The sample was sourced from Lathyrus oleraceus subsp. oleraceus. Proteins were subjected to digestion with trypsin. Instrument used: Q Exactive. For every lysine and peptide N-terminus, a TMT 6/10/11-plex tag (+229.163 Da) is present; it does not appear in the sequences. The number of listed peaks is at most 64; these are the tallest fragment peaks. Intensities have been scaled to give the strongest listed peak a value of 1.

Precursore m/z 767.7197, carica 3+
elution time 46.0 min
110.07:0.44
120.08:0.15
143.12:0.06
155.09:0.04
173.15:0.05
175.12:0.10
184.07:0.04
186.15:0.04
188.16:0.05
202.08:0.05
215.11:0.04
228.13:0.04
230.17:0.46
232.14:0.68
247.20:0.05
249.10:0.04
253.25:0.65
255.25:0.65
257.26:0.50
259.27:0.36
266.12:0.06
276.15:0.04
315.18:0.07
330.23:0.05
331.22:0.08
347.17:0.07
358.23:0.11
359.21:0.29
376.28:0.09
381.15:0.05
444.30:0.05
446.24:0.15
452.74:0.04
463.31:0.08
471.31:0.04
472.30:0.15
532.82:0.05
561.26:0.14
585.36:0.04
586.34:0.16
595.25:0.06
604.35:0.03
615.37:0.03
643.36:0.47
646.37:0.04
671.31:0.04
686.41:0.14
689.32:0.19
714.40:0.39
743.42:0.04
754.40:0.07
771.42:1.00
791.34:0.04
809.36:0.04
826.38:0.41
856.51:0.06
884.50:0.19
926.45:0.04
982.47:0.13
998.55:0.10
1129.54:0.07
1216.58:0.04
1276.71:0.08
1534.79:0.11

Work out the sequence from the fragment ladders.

Converting the precursor at m/z 767.7197 (3+) to neutral mass gives 2300.137 Da.

y fragments, read from the C-terminus, starting with one water and one proton (19.018):
y1 175.12: +156.10 = R
y2 232.14: +57.02 = G
y3 347.17: +115.03 = D
y4 446.24: +99.07 = V
y5 561.26: +115.02 = D
y6 689.32: +128.06 = Q
y7 826.38: +137.06 = H
y(n) 982.47: +156.09 = possibly R, or G + V
y(n) 1129.54: +147.07 = F
y(n) 1216.58: +87.04 = S
Last y ion to whole peptide (MH+): 1084.56 = an open gap

Start at 1.007 (a proton) and follow the b series from the N-terminus:
b1 359.21: +358.20 = E with the terminal +229.16
b2 472.30: +113.09 = L/I
b3 586.34: +114.04 = N
b4 643.36: +57.02 = G
b5 714.40: +71.04 = A
b6 771.42: +57.02 = G
b7 884.50: +113.08 = L/I
b8 998.55: +114.05 = N

From b 998.55, y 1216.58 and the neutral mass: 87.02 = S

These steps get as far as ELNGAGLNSSF{156.09}HQDVDGR, leaving the gaps open. Each L may be isoleucine.

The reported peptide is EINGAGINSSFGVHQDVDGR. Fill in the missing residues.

156.09: GV, 156.090 by calculation
Its calculated mass is 2300.135 Da, and the precursor gives 2300.137.

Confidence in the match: 99%
Annotated peaks: 110.07 -> immonium H, 120.08 -> immonium F, 175.12 -> y1, 184.07 -> int NS-H2O, 202.08 -> int NS, 215.11 -> y2-NH3, 228.13 -> int IN, 230.17 -> whole tag, 232.14 -> y2, 266.12 -> int HQ, 331.22 -> a1, 347.17 -> y3, 359.21 -> b1, 381.15 -> int HQD, 444.30 -> a2, 446.24 -> y4, 472.30 -> b2, 561.26 -> y5, 586.34 -> b3, 615.37 -> a4, 643.36 -> b4, 671.31 -> y6-H2O, 686.41 -> a5, 689.32 -> y6, 714.40 -> b5, 743.42 -> a6, 754.40 -> b6-NH3, 771.42 -> b6, 809.36 -> y7-NH3, 826.38 -> y7, 856.51 -> a7, 884.50 -> b7, 982.47 -> y9, 998.55 -> b8, 1129.54 -> y10, 1216.58 -> y11